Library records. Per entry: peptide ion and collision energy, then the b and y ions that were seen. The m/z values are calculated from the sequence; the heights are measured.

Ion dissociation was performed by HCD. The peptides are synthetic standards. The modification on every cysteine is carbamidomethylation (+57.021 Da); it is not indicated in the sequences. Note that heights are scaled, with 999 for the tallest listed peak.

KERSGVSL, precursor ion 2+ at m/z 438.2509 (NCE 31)
219.1339 -> I=999 "y2",
132.1019 -> I=929 "y1",
657.3679 -> I=869 "b6",
747.3995 -> I=859 "y7",
372.7036 -> I=480 "b7^2+",
329.1876 -> I=330 "b6^2+",
744.3999 -> I=330 "b7",
558.2994 -> I=280 "b5"

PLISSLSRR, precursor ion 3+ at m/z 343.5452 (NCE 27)
466.2878 -> I=999 "y8^2+",
409.7458 -> I=969 "y7^2+",
353.2037 -> I=230 "y6^2+",
211.1441 -> I=80 "b2",
175.1190 -> I=70 "y1",
705.4002 -> I=70 "y6",
309.6877 -> I=30 "y5^2+",
418.2521 -> I=20 "y3",
618.3682 -> I=20 "y5"

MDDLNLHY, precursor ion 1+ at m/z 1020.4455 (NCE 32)
319.1401 -> I=999 "y2",
362.1017 -> I=310 "b3",
589.2286 -> I=250 "b5",
702.3127 -> I=210 "b6",
839.3716 -> I=170 "b7",
475.1857 -> I=150 "b4",
432.2242 -> I=90 "y3",
546.2671 -> I=90 "y4",
659.3511 -> I=60 "y5",
247.0747 -> I=40 "b2"

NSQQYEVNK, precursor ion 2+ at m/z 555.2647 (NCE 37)
261.1557 -> I=999 "y2",
360.2242 -> I=589 "y3",
652.3301 -> I=579 "y5",
489.2667 -> I=490 "y4",
147.1128 -> I=460 "y1",
780.3887 -> I=350 "y6",
202.0822 -> I=340 "b2",
330.1408 -> I=170 "b3"

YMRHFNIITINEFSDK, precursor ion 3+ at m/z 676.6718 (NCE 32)
425.1949 -> I=999 "b6^2+",
953.4575 -> I=609 "y8",
481.7369 -> I=589 "b7^2+",
739.3257 -> I=260 "y6",
849.3824 -> I=210 "b6",
1066.5415 -> I=190 "y9",
496.2402 -> I=160 "y4",
852.4098 -> I=160 "y7",
588.2711 -> I=150 "b4",
962.4665 -> I=130 "b7",
349.1718 -> I=100 "y3",
368.1734 -> I=80 "b5^2+",
538.2789 -> I=80 "b8^2+",
735.3395 -> I=80 "b5",
625.2828 -> I=70 "y5",
588.8028 -> I=60 "b9^2+",
262.1397 -> I=40 "y2",
451.2122 -> I=40 "b3",
147.1128 -> I=30 "y1",
1075.5505 -> I=30 "b8",
1179.6256 -> I=30 "y10",
766.8876 -> I=10 "b12^2+"